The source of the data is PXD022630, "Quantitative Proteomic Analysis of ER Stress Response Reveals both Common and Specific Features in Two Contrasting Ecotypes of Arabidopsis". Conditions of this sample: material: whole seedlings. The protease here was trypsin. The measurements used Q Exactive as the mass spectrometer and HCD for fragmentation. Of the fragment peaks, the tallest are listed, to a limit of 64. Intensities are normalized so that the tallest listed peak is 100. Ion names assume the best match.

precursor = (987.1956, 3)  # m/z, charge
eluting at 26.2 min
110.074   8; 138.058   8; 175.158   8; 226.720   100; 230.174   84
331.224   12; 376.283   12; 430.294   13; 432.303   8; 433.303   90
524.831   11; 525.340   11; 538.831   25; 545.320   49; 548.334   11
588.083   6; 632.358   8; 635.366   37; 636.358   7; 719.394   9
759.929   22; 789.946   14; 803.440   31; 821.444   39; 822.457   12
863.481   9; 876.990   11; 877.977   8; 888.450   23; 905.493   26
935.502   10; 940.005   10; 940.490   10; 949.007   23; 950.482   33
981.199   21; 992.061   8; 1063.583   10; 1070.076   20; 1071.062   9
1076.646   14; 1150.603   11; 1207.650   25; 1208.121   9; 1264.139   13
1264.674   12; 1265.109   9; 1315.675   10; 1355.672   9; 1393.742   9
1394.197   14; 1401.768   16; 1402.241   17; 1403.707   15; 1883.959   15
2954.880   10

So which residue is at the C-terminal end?
Lysine, symbol K.

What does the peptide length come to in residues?
Residues: 22.

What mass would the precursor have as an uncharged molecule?
It comes to 2958.565 Da, via (m/z − 1.00728) × 3.

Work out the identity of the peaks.
376.283 y(1) +K[+229.1629], 433.303 y(2) +G, 548.334 y(3) +D, 635.366 y(4) +S, 821.444 y(5) +W, 950.482 y(6) +E, 1063.583 y(7) +I, 1150.603 y(8) +S, 1207.650 y(9) +G, 1883.959 y(16), 1208.121 y(19)(2+) +SSK[+229.1629], 331.224 b(1) +[+229.1629]-T, 430.294 b(2) +V, 545.320 b(3) +D, 632.358 b(4) +S, 719.394 b(5) +S, 1076.646 b(6) +K[+229.1629], 538.831 b(6)(2+), 759.929 b(11)(2+), 803.440 b(12)(2+) +S, 876.990 b(13)(2+) +F, 905.493 b(14)(2+) +G, 949.007 b(15)(2+) +S, 1070.076 b(17)(2+) +IE, 1264.139 b(20)(2+) +WSD, 940.005 b(15)-H2O(2+), 940.490 b(15)-NH3(2+), 981.199 precursor-H2O(3+), 230.174 intact tag, 822.457 y(5) 13C

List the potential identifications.
- [+229.1629]-TVDSSK[+229.1629]PSGSNSFGSIEWSDGK[+229.1629], secure

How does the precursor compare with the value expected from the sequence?
The theoretical value, m/z 987.1799, yields a relative error of +15.9 ppm.

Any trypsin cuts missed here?
No missed cleavages.